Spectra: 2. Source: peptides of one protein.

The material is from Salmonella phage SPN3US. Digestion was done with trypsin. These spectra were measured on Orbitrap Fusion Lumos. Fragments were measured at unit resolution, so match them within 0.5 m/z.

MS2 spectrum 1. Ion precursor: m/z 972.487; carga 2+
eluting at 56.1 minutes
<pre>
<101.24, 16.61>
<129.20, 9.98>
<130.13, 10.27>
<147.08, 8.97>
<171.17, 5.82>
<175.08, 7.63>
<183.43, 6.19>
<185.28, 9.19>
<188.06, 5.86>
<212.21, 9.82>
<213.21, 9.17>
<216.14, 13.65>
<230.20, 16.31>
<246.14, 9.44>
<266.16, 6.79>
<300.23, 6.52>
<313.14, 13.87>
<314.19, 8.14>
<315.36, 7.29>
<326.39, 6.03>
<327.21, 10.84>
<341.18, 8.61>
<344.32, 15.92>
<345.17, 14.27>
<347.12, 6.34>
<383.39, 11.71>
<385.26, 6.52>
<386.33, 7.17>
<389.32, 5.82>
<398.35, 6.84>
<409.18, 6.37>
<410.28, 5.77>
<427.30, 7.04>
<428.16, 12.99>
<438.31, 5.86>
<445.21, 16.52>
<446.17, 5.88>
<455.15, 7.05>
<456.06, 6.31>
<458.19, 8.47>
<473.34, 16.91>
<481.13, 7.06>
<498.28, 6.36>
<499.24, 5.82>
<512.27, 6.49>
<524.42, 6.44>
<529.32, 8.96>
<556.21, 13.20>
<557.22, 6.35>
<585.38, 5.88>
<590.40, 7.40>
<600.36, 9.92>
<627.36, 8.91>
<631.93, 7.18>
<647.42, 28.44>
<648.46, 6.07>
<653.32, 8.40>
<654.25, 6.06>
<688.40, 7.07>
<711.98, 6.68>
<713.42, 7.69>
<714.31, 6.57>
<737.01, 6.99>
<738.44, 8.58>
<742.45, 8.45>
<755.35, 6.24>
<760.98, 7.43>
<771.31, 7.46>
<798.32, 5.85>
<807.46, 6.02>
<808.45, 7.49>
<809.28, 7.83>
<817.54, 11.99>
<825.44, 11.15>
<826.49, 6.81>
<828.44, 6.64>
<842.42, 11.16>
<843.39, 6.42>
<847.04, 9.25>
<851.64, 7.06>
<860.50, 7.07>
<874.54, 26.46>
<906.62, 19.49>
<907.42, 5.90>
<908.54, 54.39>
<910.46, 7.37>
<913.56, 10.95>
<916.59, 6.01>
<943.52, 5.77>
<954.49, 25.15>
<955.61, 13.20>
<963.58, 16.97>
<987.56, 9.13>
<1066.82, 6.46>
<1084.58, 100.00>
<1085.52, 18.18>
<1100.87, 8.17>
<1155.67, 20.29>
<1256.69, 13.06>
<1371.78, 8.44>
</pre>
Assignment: NTQTQDTAPLGGLGNETVK, probability 0.99
Annotation: y1-H2O 129.20, y1-NH3 130.13, y1 147.08, a2 188.06, b2 216.14, y2 246.14, b3-NH3 327.21, b3 344.32, y3 347.12, b4-H2O 427.30, b4-NH3 428.16, b4 445.21, b4 iso1 446.17, b5-NH3 556.21, b5-NH3 iso1 557.22, y5 590.40, y6 647.42, y6 iso1 648.46, b6 688.40, y7-H2O 742.45, b7-H2O 771.31, y8 817.54, b8-H2O 842.42, b8 860.50, y9 874.54, y18-H2O²⁺ 906.62, parent-H2O²⁺ 963.58, y10 987.56, y11 1084.58, y11 iso1 1085.52, y12 1155.67, y13 1256.69, y14 1371.78

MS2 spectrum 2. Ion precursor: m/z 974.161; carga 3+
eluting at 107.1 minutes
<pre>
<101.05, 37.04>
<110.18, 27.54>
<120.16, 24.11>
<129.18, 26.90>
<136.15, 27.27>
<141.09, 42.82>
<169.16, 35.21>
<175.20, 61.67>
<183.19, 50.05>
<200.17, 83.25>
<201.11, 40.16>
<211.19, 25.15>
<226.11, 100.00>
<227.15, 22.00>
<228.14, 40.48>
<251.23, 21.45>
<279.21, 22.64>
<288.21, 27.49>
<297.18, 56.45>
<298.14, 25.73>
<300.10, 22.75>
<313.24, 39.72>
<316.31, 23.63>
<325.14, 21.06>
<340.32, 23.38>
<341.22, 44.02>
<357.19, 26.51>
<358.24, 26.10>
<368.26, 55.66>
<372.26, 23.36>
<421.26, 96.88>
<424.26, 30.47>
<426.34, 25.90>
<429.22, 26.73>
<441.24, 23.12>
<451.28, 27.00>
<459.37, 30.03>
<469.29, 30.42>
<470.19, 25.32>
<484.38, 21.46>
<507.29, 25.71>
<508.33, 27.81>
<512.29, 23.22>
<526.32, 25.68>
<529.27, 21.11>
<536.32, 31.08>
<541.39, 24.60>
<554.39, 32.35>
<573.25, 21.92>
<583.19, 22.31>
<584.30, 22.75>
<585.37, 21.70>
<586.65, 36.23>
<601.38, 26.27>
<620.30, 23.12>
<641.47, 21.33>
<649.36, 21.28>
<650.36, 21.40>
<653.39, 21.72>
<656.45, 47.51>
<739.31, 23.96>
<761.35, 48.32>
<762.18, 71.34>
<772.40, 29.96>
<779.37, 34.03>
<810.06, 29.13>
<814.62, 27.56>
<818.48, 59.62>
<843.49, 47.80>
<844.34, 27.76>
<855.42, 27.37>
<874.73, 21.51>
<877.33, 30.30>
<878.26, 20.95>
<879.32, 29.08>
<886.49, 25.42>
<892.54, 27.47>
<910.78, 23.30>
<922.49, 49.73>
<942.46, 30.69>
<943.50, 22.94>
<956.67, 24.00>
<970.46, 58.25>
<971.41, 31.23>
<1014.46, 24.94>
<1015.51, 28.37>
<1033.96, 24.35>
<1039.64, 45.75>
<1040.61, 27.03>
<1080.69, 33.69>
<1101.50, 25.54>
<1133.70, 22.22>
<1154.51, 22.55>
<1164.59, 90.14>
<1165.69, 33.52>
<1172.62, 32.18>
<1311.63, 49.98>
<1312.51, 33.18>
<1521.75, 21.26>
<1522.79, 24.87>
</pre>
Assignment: APQATGESLDMAINPIFGK(cam)C(cam)LLDFVR, probability 0.90
Annotation: Imm-F 120.16, a2 141.09, b2 169.16, y1 175.20, y3²⁺ 211.19, b3-H2O 279.21, b3 297.18, b4 368.26, y3 421.26, a5 441.24, b5-H2O 451.28, b5 469.29, b6-H2O 508.33, b6 526.32, y4 536.32, y8²⁺ 554.39, y5 649.36, y10²⁺ 656.45, y13²⁺ 818.48, b9 855.42, y15²⁺ 910.78, y7 922.49, b10 970.46, b10 iso1 971.41, y17²⁺ 1033.96, b11 1101.50, y19²⁺ 1133.70, b12-H2O 1154.51, y9 1164.59, y9 iso1 1165.69, b12 1172.62, y10 1311.63, y10 iso1 1312.51, y12 1521.75, y12 iso1 1522.79

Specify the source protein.
Uncharacterized protein (SPN3US_0022, G5DEB5).

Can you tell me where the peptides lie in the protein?
NTQTQDTAPLGGLGNETVK (15-33), APQATGESLDMAINPIFGKCLLDFVR (538-563).

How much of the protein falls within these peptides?
Sequence coverage is 7% (45 of 617 residues).